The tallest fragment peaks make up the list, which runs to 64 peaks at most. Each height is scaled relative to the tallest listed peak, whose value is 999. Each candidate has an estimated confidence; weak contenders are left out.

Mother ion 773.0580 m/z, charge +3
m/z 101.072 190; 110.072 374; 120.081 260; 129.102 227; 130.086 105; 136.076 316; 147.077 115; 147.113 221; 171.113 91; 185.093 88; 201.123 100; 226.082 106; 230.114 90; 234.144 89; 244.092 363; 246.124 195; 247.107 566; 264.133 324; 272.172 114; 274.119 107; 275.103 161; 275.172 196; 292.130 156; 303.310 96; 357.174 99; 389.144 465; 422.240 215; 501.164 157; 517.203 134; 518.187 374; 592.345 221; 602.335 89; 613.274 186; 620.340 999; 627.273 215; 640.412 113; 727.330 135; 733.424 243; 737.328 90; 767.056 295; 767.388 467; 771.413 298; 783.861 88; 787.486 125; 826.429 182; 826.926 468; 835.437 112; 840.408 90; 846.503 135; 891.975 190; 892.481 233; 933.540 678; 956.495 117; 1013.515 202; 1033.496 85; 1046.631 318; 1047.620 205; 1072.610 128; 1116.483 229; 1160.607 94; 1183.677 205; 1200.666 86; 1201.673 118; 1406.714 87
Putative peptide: QYNEIQGWDHLSLLPTFGAK [firm, 99%]
Modified residues: none; Elemental formula: C107H157N27O31; Matched intensity: 79%; Bonds covered: 14 of 19; Precursor neutral mass: 2316.152 Da; Stretches of unproven order: Q1-Y2, G7-D9, P15-T16, G18-A19
Marked peaks: y1 = 147.113, y3 = 275.172, y4 = 422.240, y6 = 620.340, y7 = 733.424, y8 = 846.503, y9 = 933.540, y10 = 1046.631, y11 = 1183.677, y11²⁺ = 592.345, y14²⁺ = 771.413, y15²⁺ = 835.437, y16²⁺ = 891.975, y17²⁺ = 956.495, y18²⁺ = 1013.515, b2 = 292.130, y1-H2O = 129.102, y1-NH3 = 130.086, y2-NH3 = 201.123, y6-H2O = 602.335, y15-H2O²⁺ = 826.429, y15-NH3²⁺ = 826.926, b2-H2O = 274.119, b2-NH3 = 275.103, b3-NH3 = 389.144, b4-H2O = 517.203, b4-NH3 = 518.187, b9-H2O = 1116.483, b10-H2O²⁺ = 627.273, b12-H2O²⁺ = 727.330, b13-H2O²⁺ = 783.861, b14-H2O²⁺ = 840.408, a1 = 101.072, a2 = 264.133, precursor-H2O³⁺ = 767.056, precursor-NH3³⁺ = 767.388, int NE-H2O = 226.082, int NE = 244.092, int NEI = 357.174, imm(H) = 110.072, imm(F) = 120.081, imm(Y) = 136.076, y16²⁺ iso1 = 892.481

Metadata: Protease: trypsin. Which fragmentation method? HCD.